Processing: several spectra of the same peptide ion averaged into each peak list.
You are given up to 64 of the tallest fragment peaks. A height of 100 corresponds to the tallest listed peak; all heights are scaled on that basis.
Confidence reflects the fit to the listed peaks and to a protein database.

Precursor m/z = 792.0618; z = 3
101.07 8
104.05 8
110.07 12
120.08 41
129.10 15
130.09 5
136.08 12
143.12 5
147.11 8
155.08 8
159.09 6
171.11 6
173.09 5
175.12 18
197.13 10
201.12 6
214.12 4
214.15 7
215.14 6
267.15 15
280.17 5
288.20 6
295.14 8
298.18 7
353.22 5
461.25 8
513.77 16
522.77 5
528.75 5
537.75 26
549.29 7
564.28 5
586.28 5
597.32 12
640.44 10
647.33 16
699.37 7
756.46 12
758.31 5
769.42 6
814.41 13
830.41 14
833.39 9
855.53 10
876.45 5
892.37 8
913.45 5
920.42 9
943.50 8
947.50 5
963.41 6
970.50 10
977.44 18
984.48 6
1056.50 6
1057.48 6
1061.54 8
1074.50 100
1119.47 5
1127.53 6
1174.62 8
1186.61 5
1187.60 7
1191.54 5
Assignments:
| m/z | ion |
|---|---|
| 175.12 | y(1) |
| 461.25 | y(4) |
| 647.33 | y(5) |
| 833.39 | y(7) |
| 920.42 | y(8) |
| 977.44 | y(9) |
| 1074.50 | y(10) |
| 537.75 | y(10)²⁺ |
| 1187.60 | b(11) |
| 699.37 | b(13)²⁺ |
| 1057.48 | y(10)-NH3 |
| 528.75 | y(10)-H2O²⁺ |
| 353.22 | int. AALP |
| 101.07 | immonium Q |
| 104.05 | immonium M |
| 159.09 | immonium W |
Possible peptides:
  VN(deam)DKELMITAALPGSGEWGTQR	0.90
Modifications: deamidation on N2
Elemental formula: C102H164N28O35S
Monoisotopic mass: 2373.1635 Da

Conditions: Taxon: Escherichia coli. Ions fragmented via HCD.